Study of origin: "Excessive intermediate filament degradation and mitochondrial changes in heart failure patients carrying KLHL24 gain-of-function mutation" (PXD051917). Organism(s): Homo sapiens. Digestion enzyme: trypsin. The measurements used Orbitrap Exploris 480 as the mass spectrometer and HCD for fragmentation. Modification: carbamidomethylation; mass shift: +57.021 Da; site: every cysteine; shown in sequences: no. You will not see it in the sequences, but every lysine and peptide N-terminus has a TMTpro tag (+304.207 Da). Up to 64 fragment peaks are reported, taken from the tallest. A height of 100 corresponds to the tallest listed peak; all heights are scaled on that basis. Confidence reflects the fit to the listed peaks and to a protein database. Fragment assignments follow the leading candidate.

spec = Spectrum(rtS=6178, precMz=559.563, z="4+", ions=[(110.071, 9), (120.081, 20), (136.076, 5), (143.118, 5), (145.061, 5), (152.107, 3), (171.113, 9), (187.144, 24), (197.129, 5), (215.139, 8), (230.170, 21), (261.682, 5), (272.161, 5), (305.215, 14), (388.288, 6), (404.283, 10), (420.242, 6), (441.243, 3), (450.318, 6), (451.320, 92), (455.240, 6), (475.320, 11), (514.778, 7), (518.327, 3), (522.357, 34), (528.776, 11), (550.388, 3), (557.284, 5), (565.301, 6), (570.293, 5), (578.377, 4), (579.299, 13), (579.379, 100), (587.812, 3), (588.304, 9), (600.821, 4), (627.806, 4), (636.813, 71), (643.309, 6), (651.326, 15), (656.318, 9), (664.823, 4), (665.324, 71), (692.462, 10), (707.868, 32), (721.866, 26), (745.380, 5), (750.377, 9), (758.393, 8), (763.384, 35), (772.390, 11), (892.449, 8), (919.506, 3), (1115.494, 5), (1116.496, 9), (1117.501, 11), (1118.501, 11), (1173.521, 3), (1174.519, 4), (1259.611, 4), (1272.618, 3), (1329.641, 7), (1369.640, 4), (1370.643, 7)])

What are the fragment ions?
120.081: imm. F | 143.118: internal GL-CO | 171.113: internal GL | 187.144: internal LT-CO | 197.129: internal LT-H2O | 215.139: internal LT | 261.682: y2^2 | 272.161: internal GLT | 305.215: tag ion | 420.242: b1 | 451.320: y1 | 455.240: b5^2 | 522.357: y2 | 528.776: b6^2 | 570.293: b7-H2O^2 | 579.299: b7^2 | 579.379: y3 | 627.806: b8-H2O^2 | 636.813: b8^2 | 656.318: b9-H2O^2 | 665.324: b9^2 | 692.462: y4 | 721.866: b10^2 | 745.380: b4-NH3 | 763.384: b11-H2O^2 | 772.390: b11^2 | 892.449: b5-NH3 | 1272.618: b8 | 1329.641: b9

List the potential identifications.
DREGFFTN[Deamidated]GLTLGAK - 99%

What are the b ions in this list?
b1, b5, b6, b7, b8, b9, b10 and b11.